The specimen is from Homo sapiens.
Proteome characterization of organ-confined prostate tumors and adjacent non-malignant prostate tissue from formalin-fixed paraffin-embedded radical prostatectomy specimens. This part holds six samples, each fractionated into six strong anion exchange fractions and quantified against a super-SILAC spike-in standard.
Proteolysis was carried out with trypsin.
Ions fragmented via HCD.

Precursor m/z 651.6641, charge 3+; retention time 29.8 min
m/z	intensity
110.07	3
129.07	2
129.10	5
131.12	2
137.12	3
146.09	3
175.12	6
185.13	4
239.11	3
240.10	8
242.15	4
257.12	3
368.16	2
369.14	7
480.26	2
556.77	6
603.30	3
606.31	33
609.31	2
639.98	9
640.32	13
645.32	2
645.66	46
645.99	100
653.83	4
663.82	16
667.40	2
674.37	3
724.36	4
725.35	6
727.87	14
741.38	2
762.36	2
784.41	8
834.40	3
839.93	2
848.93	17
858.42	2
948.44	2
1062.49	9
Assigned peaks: 175.12 -> y1 +R, 762.36 -> y7, 556.77 -> y10²⁺ +GHR, 606.31 -> y11²⁺ +V, 663.82 -> y12²⁺ +D, 727.87 -> y13²⁺ +K, 784.41 -> y14²⁺ +L, 848.93 -> y15²⁺ +E, 257.12 -> b2 +QQ, 653.83 -> b11²⁺, 839.93 -> y15-H2O²⁺, 239.11 -> b2-H2O, 240.10 -> b2-NH3, 368.16 -> b3-H2O, 369.14 -> b3-NH3, 724.36 -> b6-H2O, 725.35 -> b6-NH3, 645.32 -> b11-NH3²⁺, 645.66 -> parent-H2O³⁺, 645.99 -> parent-NH3³⁺, 110.07 -> imm(H)
Putative peptide: QQELKDVGHRDQMAAAR
Confidence: 99%
Modifications: none; Monoisotopic mass: 1951.9646 Da; Share of listed intensity explained: 79%; Source protein: Catenin alpha-1 (CTNNA1, P35221); Residues: 195-211; Taxon: Homo sapiens; Neutral mass: 1951.970 Da